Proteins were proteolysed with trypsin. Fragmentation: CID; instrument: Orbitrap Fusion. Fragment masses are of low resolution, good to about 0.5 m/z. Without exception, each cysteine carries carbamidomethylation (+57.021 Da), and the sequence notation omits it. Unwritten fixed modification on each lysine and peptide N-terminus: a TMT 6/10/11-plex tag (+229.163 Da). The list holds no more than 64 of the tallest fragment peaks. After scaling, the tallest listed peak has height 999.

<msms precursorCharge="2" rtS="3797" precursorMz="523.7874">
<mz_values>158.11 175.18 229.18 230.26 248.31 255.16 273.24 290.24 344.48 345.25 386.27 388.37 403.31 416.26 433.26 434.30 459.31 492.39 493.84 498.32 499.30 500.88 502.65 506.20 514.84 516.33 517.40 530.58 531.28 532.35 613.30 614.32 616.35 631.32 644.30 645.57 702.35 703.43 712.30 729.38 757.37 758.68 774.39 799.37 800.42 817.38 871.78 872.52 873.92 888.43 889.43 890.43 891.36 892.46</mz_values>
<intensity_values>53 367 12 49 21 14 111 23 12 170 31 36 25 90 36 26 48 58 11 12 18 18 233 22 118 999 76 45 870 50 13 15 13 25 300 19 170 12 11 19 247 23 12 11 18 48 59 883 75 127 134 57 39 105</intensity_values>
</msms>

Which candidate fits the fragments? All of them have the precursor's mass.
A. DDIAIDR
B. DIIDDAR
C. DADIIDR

Pick C, DADIIDR. In terms of matched b and y ions, the counts are 8 for A, 4 for B and 12 for C.

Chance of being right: 99%
Fragment matches:
175.18,y1 +R
290.24,y2 +D
403.31,y3 +I
516.33,y4 +I
631.32,y5 +D
702.35,y6 +A
345.25,b1 +D
416.26,b2 +A
531.28,b3 +D
644.30,b4 +I
757.37,b5 +I
872.52,b6 +D
158.11,y1-NH3
386.27,y3-NH3
388.37,a2
514.84,precursor-H2O 2+
517.40,y4 13C
532.35,b3 13C
703.43,y6 13C